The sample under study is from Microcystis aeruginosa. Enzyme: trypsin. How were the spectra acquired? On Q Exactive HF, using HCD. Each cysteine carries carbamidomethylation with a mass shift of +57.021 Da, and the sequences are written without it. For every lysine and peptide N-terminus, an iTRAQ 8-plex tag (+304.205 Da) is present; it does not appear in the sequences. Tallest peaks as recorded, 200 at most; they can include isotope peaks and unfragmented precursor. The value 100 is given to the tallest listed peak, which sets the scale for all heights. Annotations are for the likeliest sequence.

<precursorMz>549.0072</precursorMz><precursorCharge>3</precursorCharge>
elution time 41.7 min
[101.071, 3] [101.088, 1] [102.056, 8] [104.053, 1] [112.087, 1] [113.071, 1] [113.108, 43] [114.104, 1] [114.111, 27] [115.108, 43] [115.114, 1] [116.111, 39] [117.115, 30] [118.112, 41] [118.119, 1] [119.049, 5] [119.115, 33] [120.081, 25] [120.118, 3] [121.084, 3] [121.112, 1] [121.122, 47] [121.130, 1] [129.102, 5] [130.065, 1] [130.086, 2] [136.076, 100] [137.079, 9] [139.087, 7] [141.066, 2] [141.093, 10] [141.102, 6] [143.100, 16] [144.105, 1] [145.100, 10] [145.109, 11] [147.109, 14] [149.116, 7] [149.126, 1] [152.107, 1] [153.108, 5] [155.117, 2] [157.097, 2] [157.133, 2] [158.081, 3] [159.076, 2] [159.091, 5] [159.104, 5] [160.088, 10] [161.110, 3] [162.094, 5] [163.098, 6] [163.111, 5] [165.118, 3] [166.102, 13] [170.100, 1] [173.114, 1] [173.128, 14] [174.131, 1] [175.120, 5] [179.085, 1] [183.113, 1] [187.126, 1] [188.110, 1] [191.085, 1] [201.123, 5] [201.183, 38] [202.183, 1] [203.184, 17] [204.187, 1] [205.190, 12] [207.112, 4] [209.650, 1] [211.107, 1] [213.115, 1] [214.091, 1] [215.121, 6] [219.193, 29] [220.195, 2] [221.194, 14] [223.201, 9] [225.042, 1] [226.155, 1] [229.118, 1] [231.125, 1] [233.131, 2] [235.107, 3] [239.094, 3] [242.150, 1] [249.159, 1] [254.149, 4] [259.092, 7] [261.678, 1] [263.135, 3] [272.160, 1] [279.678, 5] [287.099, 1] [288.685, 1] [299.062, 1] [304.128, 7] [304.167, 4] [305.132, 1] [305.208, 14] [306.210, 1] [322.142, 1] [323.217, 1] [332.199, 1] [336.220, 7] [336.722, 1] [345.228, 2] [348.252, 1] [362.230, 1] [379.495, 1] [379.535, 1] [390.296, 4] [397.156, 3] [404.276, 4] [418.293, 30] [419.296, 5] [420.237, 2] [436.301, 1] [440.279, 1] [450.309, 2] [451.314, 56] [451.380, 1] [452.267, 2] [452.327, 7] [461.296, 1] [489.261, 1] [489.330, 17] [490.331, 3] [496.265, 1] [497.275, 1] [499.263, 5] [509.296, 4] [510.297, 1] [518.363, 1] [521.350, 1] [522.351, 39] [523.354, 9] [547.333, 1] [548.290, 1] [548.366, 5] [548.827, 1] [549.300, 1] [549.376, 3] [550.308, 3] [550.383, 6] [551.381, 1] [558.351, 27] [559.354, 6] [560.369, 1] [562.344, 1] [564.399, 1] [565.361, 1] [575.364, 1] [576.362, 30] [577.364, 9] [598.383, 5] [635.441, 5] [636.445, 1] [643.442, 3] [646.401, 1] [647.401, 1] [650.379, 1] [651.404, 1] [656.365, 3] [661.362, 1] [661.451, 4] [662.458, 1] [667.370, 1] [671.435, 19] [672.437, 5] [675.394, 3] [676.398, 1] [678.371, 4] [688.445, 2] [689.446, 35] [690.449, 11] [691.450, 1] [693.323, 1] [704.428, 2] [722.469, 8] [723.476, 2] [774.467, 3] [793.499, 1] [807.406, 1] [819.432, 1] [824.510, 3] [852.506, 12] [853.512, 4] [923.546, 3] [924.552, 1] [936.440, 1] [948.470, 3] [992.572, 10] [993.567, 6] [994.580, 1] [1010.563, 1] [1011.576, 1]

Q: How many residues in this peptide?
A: A total of 10 residues.

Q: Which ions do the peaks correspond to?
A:
ion	m/z
tag reporter	113.108
tag reporter	114.104
tag reporter	114.111
tag reporter	115.108
tag reporter	115.114
tag reporter	116.111
tag reporter	117.115
tag reporter	118.112
tag reporter	118.119
tag reporter	119.115
tag reporter	120.118
tag reporter	121.112
tag reporter	121.122
Imm-Y	136.076
Imm-Y 13C	137.079
internal AS-H2O	141.066
internal AS	159.076
internal SL-CO	173.128
internal SL-CO 13C	174.131
internal SL-H2O	183.113
internal SL	201.123
internal YA-CO	207.112
internal YA	235.107
internal ASL-H2O	254.149
y(2)++	261.678
internal ASL	272.160
cleaved tag	305.208
cleaved tag 13C	306.210
a(1)	390.296
b(1)	418.293
b(1) 13C	419.296
y(1)	451.314
b(2)	489.330
b(2) 13C	490.331
y(2)	522.351
y(2) 13C	523.354
b(3)-H2O	558.351
b(3)-H2O 13C	559.354
b(3)	576.362
b(3) 13C	577.364
y(3)	635.441
y(3) 13C	636.445
a(4)	661.451
a(4) 13C	662.458
b(4)-H2O	671.435
b(4)-H2O 13C	672.437
b(4)	689.446
b(4) 13C	690.449
b(4) 13C2	691.450
y(4)	722.469
y(4) 13C	723.476
y(5)	793.499
a(5)	824.510
b(5)	852.506
b(5) 13C	853.512
b(6)	923.546
b(6) 13C	924.552
b(7)-H2O	992.572
b(7)-H2O 13C	993.567
b(7)-H2O 13C2	994.580
b(7)	1010.563

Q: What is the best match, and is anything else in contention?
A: LASLYASLAK
Assignment confidence: secure, 99%

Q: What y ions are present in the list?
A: y1, y2, y3, y4 and y5.

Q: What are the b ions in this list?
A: b1, b2, b3, b4, b5, b6 and b7.

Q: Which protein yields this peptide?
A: G-protein-signaling modulator 2 (MAE_46650, B0JUN9), residues 219 to 228.